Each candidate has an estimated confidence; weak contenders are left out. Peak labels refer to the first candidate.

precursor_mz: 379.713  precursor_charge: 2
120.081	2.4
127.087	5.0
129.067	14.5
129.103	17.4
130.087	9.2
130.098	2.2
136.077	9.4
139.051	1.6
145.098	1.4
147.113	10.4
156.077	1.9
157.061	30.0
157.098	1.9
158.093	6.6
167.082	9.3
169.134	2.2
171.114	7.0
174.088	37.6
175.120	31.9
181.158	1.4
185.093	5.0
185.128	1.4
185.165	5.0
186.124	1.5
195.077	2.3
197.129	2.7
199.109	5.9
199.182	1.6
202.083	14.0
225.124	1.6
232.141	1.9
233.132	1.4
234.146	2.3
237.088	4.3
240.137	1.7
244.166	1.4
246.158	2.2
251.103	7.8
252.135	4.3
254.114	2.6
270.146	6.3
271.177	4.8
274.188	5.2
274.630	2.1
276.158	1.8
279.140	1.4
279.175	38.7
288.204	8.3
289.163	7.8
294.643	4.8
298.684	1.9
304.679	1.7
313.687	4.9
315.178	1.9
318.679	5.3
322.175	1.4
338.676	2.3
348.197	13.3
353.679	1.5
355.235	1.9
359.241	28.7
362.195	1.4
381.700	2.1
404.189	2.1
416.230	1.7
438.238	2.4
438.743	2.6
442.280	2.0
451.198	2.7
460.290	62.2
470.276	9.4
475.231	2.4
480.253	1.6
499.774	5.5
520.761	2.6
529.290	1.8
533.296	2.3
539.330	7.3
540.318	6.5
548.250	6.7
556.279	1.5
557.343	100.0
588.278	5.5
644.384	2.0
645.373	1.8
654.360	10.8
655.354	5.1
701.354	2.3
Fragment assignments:
157.098 internal-SP-CO
158.093 y1-NH3
167.082 internal-SP-H2O
171.114 internal-PT-CO
174.088 a2
175.120 y1
185.093 internal-SP
185.128 internal-AI
199.109 internal-PT
202.083 b2
252.135 internal-PTA-H2O
270.146 internal-PTA
271.177 y2-NH3
279.175 y5²⁺
288.204 y2
313.687 y6-H2O²⁺
359.241 y3
442.280 y4-H2O
460.290 y4
539.330 y5-H2O
540.318 y5-NH3
557.343 y5
Likeliest peptide: NSPTAIR, 0.99
Modifications: none
Chemical formula: C31H55N11O11
Matched intensity: 58%
Stretches of unproven order: N1-S2

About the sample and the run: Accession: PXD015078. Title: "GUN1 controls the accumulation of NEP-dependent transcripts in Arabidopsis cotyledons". The sample comes from Arabidopsis thaliana. Sample conditions: strain: Col-0; genotype: wild type; material: seedlings (cotyledons); treatment: none (no lincomycin); time: 6 days after sowing; extract: soluble protein fraction. The sample was digested using trypsin. The experiment used Q Exactive as its mass spectrometer.